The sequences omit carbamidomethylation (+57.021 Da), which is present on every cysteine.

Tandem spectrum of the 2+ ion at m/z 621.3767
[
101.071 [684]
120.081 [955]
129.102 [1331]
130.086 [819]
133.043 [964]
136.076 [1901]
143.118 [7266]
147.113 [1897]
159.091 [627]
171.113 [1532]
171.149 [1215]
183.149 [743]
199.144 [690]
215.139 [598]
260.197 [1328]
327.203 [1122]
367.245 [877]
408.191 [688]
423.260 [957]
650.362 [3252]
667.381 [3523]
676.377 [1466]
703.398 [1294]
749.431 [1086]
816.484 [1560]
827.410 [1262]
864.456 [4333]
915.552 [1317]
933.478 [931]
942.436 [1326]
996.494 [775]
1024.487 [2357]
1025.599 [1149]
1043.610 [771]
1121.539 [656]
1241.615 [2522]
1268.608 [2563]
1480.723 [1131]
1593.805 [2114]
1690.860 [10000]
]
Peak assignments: [(147.113, "y1 +K"), (260.197, "y2 +L"), (703.398, "y6"), (816.484, "y7 +L"), (915.552, "y8 +V"), (1043.610, "y9 +Q"), (199.144, "b2 +VV"), (327.203, "b3 +Q"), (129.102, "y1-H2O"), (130.086, "y1-NH3"), (1025.599, "y9-H2O"), (171.149, "a2"), (101.071, "immonium Q")]
Match: VVQVLTDLNLK
Probability: 99%
Modified residues: none | Monoisotopic mass: 1240.7391 Da | Mass error: -0.2 ppm | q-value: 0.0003 | Source protein: DNA polymerase V isoform X1 (LOC107810425, A0A1S4BP83) | Position in protein: 1239-1249 | Neutral mass: 1240.739 Da | Order taken from the database: T6-N9

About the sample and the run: Sample from Nicotiana benthamiana. Enzyme used for proteolysis: trypsin. The software merged each recognised isotope cluster into one peak at charge 1.